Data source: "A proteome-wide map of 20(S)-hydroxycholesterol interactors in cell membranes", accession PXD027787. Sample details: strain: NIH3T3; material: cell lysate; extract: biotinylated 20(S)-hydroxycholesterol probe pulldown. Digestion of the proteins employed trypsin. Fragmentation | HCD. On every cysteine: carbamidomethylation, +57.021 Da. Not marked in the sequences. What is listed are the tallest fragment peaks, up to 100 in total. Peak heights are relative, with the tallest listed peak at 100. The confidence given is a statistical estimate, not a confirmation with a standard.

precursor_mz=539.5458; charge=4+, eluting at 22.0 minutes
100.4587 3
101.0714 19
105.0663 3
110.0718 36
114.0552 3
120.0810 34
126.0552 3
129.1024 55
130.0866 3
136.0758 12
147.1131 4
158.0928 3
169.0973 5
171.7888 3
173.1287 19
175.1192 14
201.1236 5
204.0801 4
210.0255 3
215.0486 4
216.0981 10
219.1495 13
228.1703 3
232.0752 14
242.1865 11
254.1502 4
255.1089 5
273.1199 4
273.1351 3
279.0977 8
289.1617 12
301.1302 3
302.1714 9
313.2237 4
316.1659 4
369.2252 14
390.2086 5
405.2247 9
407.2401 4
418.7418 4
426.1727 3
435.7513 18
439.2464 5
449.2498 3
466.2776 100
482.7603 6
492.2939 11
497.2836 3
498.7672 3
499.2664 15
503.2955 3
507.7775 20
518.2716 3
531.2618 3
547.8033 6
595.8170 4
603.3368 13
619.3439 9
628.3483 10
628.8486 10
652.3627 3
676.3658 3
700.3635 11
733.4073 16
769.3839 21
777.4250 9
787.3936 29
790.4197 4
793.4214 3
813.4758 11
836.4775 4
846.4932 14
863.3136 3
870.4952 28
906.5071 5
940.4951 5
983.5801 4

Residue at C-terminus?
That is arginine (R).

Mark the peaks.
101.0714 (imm(Q)); 110.0718 (imm(H)); 158.0928 (y1-NH3+); 173.1287 (SI-CO internal); 175.1192 (y1+); 201.1236 (SI internal); 216.0981 (SQ internal); 242.1865 (b2+); 255.1089 (SQG-H2O internal); 273.1199 (SQG internal); 302.1714 (y5++); 313.2237 (b3+); 369.2252 (y3+); 405.2247 (GPIH internal); 407.2401 (y7++); 435.7513 (y8++); 449.2498 (y4-NH3+); 466.2776 (y4+); 492.2939 (y9++); 603.3368 (y5+); 619.3439 (y12-H2O++); 628.3483 (y12++); 628.8486 (y12++ 13C); 676.3658 (y20+++); 700.3635 (b7+); 769.3839 (b8-H2O+); 787.3936 (b8+); 813.4758 (y7+); 870.4952 (y8+); 983.5801 (y9+)

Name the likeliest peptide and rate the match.
KLASQGDSIGSQLGPIHPPPR
Match confidence: 0.99

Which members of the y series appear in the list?
y1, y3, y4, y5, y7, y8, y9, y12 and y20.